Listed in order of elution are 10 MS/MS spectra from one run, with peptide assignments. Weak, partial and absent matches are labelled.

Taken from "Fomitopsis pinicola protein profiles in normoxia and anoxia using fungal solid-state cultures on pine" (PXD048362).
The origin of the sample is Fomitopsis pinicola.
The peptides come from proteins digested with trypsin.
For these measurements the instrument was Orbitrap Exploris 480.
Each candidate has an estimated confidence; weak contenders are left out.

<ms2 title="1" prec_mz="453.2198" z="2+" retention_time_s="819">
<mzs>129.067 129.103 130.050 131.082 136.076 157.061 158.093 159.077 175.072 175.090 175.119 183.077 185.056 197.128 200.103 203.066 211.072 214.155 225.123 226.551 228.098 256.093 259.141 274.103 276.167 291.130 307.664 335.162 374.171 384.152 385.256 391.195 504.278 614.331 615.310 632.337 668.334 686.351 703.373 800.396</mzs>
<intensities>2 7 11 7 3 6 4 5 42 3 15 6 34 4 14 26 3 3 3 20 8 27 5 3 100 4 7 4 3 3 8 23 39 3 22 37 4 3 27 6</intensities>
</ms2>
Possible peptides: {"DSAQLDTR": "firm, 99%"}
Mods: none | Molecular formula: C35H60N12O16 | Error: +0.0 ppm | Intensity explained: 81% | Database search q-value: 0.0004 | Stretches of unproven order: D1-S2
Ion assignments: 131.082 [int SA-CO], 158.093 [y1-NH3+], 159.077 [int SA], 175.072 [a2+], 175.119 [y1+], 185.056 [b2-H2O+], 200.103 [int AQ], 203.066 [b2+], 256.093 [b3-H2O+], 259.141 [y2-NH3+], 274.103 [b3+], 276.167 [y2+], 307.664 [y5-H2O++], 374.171 [y3-NH3+], 384.152 [b4-H2O+], 391.195 [y3+], 504.278 [y4+], 614.331 [y5-H2O+], 615.310 [y5-NH3+], 632.337 [y5+], 686.351 [y6-NH3+], 703.373 [y6+]

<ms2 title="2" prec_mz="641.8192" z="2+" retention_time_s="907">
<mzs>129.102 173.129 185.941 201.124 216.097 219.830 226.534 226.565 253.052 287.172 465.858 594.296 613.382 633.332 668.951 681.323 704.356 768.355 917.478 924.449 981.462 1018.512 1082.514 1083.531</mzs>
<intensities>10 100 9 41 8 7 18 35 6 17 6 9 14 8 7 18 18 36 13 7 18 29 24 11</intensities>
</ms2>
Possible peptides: {"TVTGGVSSTAAM[+15.9949]GK": "good, 90%"}
Mods: oxidation on M12 | Molecular formula: C51H91N15O21S | Error: +0.3 ppm | Intensity explained: 72% | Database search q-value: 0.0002 | Stretches of unproven order: T1-V2, G5-V6, T9-K14
Ion assignments: 129.102 [y1-H2O+], 173.129 [a2+], 201.124 [b2+], 216.097 [int TGG], 287.172 [y3-CH4SO+], 594.296 [y6+], 681.323 [y7+], 704.356 [y8-CH4SO+], 768.355 [y8+], 924.449 [y10+], 981.462 [y11+], 1018.512 [y12-CH4SO+], 1082.514 [y12+]

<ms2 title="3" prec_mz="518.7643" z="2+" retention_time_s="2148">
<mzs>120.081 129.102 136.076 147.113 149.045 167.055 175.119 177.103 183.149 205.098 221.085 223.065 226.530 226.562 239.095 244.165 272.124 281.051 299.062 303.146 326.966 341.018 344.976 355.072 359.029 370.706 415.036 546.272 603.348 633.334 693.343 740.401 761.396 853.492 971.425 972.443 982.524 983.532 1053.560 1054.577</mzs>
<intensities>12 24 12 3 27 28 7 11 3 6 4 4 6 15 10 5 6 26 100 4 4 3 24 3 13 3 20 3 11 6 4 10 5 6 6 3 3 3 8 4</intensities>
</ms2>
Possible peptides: {"GFAGAGGGFAPK": "good, 90%"}
Mods: none | Molecular formula: C48H69N13O13 | Error: +0.3 ppm | Intensity explained: 16% | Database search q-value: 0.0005 | Stretches of unproven order: G1-F2, G4-A5, G6-A10
Ion assignments: 120.081 [immonium F], 129.102 [y1-H2O+], 147.113 [y1+], 177.103 [a2+], 205.098 [b2+], 244.165 [y2+], 633.334 [y7+], 761.396 [y9+]

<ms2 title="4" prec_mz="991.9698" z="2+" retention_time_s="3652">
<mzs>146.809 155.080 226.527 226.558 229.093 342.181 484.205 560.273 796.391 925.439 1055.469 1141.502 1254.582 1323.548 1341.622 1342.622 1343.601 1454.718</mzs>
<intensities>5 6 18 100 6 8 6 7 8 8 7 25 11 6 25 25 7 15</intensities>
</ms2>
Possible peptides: {"ATQNNLSLSEESLEEYR": "good, 90%"}
Mods: none | Molecular formula: C82H131N23O34 | Error: +1.1 ppm | Intensity explained: 45% | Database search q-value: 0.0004 | Stretches of unproven order: A1-N5, S9-E10, S12-R17
Ion assignments: 155.080 [b2-H2O+], 342.181 [int NNL], 796.391 [y6+], 925.439 [y7+], 1141.502 [y9+], 1254.582 [y10+], 1341.622 [y11+], 1342.622 [y11+ 13C], 1454.718 [y12+]

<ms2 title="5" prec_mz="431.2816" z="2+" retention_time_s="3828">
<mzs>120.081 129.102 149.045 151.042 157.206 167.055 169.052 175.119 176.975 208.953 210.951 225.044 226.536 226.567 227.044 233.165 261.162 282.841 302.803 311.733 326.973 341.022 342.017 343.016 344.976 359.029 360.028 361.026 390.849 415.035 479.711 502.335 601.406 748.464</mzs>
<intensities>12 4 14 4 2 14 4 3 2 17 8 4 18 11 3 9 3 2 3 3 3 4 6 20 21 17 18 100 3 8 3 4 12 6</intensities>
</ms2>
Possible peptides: {"LFVTIIR": "good, 90%"}
Mods: none | Molecular formula: C42H72N10O9 | Error: +0.3 ppm | Intensity explained: 14% | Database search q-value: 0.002 | Stretches of unproven order: T4-I6
Ion assignments: 120.081 [immonium F], 175.119 [y1+], 233.165 [a2+], 261.162 [b2+], 502.335 [y4+], 601.406 [y5+], 748.464 [y6+]

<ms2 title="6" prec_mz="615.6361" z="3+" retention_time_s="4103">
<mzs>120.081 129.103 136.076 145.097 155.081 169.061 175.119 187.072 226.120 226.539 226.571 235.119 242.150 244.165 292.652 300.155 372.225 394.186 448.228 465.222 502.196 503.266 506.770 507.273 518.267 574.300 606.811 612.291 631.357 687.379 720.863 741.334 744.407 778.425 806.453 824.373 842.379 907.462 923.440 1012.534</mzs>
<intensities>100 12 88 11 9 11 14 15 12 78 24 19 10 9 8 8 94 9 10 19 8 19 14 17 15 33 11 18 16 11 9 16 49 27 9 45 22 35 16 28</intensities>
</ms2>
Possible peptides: {"EGAFDLAEPHFLASGQR": "firm, 99%"}
Mods: none | Molecular formula: C82H121N23O26 | Error: +0.6 ppm | Intensity explained: 30% | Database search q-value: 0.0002 | Stretches of unproven order: E1-G2, A3-F4, D5-L6, A7-E8, P9-H10, A13-Q16
Ion assignments: 120.081 [immonium F], 169.061 [b2-H2O+], 175.119 [y1+], 187.072 [b2+], 300.155 [int DLA], 502.196 [b5-H2O+], 506.770 [y9++], 507.273 [y9++ 13C], 518.267 [y5+], 606.811 [y11++], 631.357 [y6+], 720.863 [y13++], 778.425 [y7+], 1012.534 [y9+]

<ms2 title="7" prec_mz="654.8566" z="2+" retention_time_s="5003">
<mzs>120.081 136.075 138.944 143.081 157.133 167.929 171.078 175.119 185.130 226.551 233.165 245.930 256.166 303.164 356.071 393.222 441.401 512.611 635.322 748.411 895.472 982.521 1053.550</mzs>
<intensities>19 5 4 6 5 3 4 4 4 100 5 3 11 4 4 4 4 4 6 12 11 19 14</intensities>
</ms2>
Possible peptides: {"AALASFLNQAFR": "firm, 99%"}
Mods: none | Molecular formula: C60H93N17O16 | Error: +0.0 ppm | Intensity explained: 45% | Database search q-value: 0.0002 | Stretches of unproven order: N8-Q9, A10-F11
Ion assignments: 120.081 [immonium F], 143.081 [b2+], 157.133 [int AL-CO], 175.119 [y1+], 185.130 [int AL], 256.166 [b3+], 393.222 [y3+], 635.322 [y5+], 748.411 [y6+], 895.472 [y7+], 982.521 [y8+], 1053.550 [y9+]

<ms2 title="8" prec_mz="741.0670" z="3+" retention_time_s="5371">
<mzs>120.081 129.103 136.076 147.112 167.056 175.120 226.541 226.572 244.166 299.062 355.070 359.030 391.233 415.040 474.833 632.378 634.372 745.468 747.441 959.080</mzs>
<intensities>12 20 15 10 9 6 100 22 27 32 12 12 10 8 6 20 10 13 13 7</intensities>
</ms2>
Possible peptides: {"KLSSAFLTDGGNDGLLGLAFPK": "good, 90%"}
Mods: none | Molecular formula: C101H161N25O31 | Error: +0.1 ppm | Intensity explained: 34% | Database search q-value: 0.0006 | Stretches of unproven order: K1-L7, T8-L15, G17-A19
Ion assignments: 120.081 [immonium F], 129.103 [y1-H2O+], 147.112 [y1+], 244.166 [y2+], 391.233 [y3+], 632.378 [y6+], 745.468 [y7+], 747.441 [b7+]

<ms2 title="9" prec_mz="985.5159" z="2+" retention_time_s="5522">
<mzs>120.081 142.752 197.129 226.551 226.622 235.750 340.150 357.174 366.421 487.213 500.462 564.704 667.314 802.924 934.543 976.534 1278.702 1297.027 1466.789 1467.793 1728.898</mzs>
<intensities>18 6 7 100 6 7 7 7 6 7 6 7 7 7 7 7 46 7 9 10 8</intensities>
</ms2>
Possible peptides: {"QLDFSTPFTLTTTTLQR": "good, 90%"}
Mods: none | Molecular formula: C88H140N22O29 | Error: +0.8 ppm | Intensity explained: 38% | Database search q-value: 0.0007 | Stretches of unproven order: Q1-L2, S5-T6, P7-R17
Ion assignments: 120.081 [immonium F], 340.150 [b3-NH3+], 357.174 [b3+], 487.213 [b4-NH3+], 1278.702 [y11+], 1466.789 [y13+], 1467.793 [y13+ 13C], 1728.898 [y15+]

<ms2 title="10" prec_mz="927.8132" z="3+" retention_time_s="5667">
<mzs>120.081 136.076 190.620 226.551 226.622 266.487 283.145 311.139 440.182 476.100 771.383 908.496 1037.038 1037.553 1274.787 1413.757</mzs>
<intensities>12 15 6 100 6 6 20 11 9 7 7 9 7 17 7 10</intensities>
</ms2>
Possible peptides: {"FYEIGVPLSYAQYTQLSPAHLIDR": "tentative, 60%", "another sequence or form": "tentative, 40%"}
Ion assignments: 120.081 [immonium F], 136.076 [immonium Y], 283.145 [a2+], 311.139 [b2+], 440.182 [b3+], 908.496 [y8+], 1037.038 [y18++], 1413.757 [y12+]